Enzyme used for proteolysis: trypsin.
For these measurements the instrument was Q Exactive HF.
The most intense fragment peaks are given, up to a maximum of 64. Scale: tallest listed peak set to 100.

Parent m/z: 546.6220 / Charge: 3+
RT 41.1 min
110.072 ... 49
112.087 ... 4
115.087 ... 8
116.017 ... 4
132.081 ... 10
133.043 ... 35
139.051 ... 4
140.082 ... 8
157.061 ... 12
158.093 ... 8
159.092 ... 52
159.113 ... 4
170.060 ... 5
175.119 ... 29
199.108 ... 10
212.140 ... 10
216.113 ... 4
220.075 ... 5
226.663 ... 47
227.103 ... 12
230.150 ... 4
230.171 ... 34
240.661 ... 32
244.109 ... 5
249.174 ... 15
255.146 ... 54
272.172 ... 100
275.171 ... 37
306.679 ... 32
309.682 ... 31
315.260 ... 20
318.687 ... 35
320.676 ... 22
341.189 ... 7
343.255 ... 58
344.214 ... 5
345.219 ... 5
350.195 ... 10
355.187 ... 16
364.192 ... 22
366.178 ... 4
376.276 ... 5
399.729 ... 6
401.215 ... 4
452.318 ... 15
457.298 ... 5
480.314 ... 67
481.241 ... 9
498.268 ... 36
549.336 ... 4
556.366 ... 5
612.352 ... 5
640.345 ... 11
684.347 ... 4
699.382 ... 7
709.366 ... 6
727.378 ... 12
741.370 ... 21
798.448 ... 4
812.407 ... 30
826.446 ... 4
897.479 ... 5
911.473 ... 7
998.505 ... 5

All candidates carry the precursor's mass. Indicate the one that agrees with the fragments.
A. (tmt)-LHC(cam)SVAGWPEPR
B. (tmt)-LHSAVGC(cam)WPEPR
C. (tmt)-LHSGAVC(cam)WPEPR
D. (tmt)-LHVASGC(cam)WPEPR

A - (tmt)-LHC(cam)SVAGWPEPR.

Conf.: firm
Peak annotations: 272.172 -> y2 | 480.314 -> b2 | 343.255 -> b1 | 255.146 -> y2-NH3 | 159.092 -> W immonium | 110.072 -> H immonium | 498.268 -> y4 | 133.043 -> C(cam) immonium | 230.171 -> cleaved tag | 240.661 -> b2 2+ | 812.407 -> y7 | 175.119 -> y1 | 320.676 -> b3 2+ | 364.192 -> b4 2+ | 741.370 -> y6 | 315.260 -> a1 | 355.187 -> b4-H2O 2+ | 452.318 -> a2 | 727.378 -> b4 | 227.103 -> internal PE | 640.345 -> b3 | 199.108 -> internal PE-CO | 481.241 -> y4-NH3 | 158.093 -> y1-NH3 | 699.382 -> a4 | 911.473 -> y8 | 709.366 -> b4-H2O | 998.505 -> y9 | 612.352 -> a3 | 244.109 -> internal GW | 897.479 -> b6 | 798.448 -> a5 | 401.215 -> y3 | 684.347 -> y5 | 216.113 -> internal GW-CO | 826.446 -> b5 | 112.087 -> R-NH3 immonium